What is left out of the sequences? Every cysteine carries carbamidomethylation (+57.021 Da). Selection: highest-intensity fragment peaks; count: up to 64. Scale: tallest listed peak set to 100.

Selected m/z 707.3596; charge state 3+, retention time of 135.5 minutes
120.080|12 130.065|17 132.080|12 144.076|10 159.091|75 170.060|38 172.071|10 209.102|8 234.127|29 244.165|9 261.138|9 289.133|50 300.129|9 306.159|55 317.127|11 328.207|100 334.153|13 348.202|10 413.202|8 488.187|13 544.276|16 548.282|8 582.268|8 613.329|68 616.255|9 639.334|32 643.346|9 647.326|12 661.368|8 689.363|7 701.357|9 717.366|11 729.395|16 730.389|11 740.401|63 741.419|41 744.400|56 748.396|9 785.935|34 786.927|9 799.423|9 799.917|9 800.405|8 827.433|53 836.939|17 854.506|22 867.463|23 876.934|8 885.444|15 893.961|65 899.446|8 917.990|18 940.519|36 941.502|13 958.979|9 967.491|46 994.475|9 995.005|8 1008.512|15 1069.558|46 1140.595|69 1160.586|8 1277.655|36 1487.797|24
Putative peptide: WFNGQPIHAELSPVTDFR[+6.0201]
Conf.: 0.99
Chemical formula: C92[13C]6H140N26O27
Calculated monoisotopic mass: 2119.0583 Da
Precursor error: -0.6 ppm
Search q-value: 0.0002
Protein: Splicing factor U2AF 35 kDa subunit (U2AF1, Q01081)
Neutral mass: 2119.057 Da
Stretches of unproven order: G4-Q5, P6-I7, T15-D16, F17-R18
Fragment annotation:
- Imm-F, 120.080
- internal NG-28, 144.076
- Imm-W, 159.091
- internal NG, 172.071
- internal HA, 209.102
- internal NGQ, 300.129
- a2, 306.159
- y2, 328.207
- b2, 334.153
- internal PIH, 348.202
- internal PVTD, 413.202
- b4-17, 488.187
- y4, 544.276
- internal PIHAE, 548.282
- b10-17^2, 582.268
- b5-17, 616.255
- y11^2, 639.334
- y5, 643.346
- b11^2, 647.326
- internal PIHAEL, 661.368
- precursor-18^3, 701.357
- y6, 740.401
- y13^2, 744.400
- y14-18^2, 799.423
- y14-17^2, 799.917
- y7, 827.433
- y15^2, 836.939
- y16-17^2, 885.444
- y16^2, 893.961
- y8, 940.519
- y17-17^2, 958.979
- y17^2, 967.491
- y9, 1069.558
- y10, 1140.595
- y11, 1277.655
- y13, 1487.797

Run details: The analysed material came from Homo sapiens. Experimental condition: strain: HEK293T; material: cells; extract: FLAG pull-down of PP7-tagged RNA. Protein cleavage by trypsin. Peptides were fragmented with HCD and the spectra were recorded on Orbitrap Fusion.